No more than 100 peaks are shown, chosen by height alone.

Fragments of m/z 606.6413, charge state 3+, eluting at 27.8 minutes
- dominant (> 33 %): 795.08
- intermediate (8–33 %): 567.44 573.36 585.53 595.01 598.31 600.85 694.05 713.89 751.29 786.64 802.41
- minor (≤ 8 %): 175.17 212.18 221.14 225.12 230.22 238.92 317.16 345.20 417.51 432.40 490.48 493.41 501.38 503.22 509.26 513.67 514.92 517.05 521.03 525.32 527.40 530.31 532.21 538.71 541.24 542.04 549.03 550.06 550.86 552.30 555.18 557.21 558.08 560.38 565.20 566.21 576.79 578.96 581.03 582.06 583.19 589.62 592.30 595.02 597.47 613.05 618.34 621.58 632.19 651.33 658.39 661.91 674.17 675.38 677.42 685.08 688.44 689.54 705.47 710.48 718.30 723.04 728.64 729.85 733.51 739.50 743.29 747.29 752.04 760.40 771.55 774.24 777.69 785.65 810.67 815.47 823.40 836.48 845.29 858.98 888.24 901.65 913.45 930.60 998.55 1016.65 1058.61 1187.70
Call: TKSDAEQQKNQQSLGR - almost certain
Modifications: none; Monoisotopic mass: 1816.9028 Da; Intensity explained: 45%; Backbone bonds with an ion: 11 of 15; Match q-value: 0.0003; Protein match: EH domain-binding protein 1 isoform X1 (EHBP1, A0A6J0TFE6); Organism: Pogona vitticeps; Precursor neutral mass: 1816.902 Da
Labelled peaks: y1 175.17, b2-H2O 212.18, b2 230.22, b3 317.16, y3 345.20, b5 503.22, y5 560.38, y15-NH3 3+ or y15-H2O 3+ 567.44, y15 3+ 573.36, precursor-H2O 3+ 600.85, y11 2+ 658.39, y6 688.44, y6 isotope 689.54, y12 2+ or b12 2+ 694.05, y13 2+ 751.29, b7 760.40, y14 2+ 795.08, y7 802.41, y15 2+ 858.98, y8 930.60, b9-H2O 998.55, b9 1016.65, y9 1058.61

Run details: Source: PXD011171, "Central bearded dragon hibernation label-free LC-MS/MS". Source organism: Pogona vitticeps. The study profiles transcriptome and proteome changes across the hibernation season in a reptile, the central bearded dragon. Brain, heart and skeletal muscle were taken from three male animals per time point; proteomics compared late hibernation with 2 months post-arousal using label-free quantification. Digestion of the proteins employed trypsin. MS used: Orbitrap Fusion Lumos. Fragment m/z values are accurate only to about 0.5.